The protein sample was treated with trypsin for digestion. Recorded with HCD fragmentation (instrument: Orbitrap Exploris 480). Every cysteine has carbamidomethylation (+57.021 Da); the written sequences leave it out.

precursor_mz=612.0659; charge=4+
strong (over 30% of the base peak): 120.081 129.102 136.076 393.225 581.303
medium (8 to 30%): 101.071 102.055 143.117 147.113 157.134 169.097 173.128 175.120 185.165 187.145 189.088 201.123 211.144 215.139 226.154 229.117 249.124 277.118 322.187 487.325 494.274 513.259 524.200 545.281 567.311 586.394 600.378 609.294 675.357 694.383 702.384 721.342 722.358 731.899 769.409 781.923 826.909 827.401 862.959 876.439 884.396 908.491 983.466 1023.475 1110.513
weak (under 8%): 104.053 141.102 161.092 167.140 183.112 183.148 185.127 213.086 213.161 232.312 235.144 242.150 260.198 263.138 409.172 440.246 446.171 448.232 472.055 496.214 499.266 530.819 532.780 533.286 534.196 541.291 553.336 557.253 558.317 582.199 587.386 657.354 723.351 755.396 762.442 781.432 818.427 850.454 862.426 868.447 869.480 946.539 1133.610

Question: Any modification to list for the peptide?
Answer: Modifications to report: none.

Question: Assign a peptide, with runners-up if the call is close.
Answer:
- FKDCGIYVLDTPKDVISTAFR	99%

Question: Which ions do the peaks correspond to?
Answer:
ion	m/z
y1	175.120
y2	322.187
y3	393.225
y4	494.274
y5	581.303
y6	694.383
y8	908.491
y10(2+)	567.311
y12(2+)	675.357
y13(2+)	731.899
y14(2+)	781.432
y15(2+)	862.959
b6	721.342
b7	884.396
b8	983.466
b13(3+)	513.259
b14(2+)	826.909
b15(2+)	876.439
y10-18(2+)	558.317
b4-17	534.196
ST-28 internal	161.092
IS-28 internal	173.128
IS-18 internal	183.112
VL-28 internal	185.165
ST internal	189.088
IS internal	201.123
VL internal	213.161
PK internal	226.154
LD internal	229.117
YV-28 internal	235.144
YV internal	263.138
DCGI internal	446.171
PKDVI internal	553.336
immonium F	120.081
immonium Y	136.076

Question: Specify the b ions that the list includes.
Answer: b6, b7, b8, b13, b14 and b15.

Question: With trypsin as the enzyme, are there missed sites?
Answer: The number of missed sites is 2: after K2 and K13.

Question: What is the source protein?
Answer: Putrescine-binding periplasmic protein (RL0763, Q1ML96, Rhizobium johnstonii), residues 168 to 188; it is shared, with other genes numbering 3.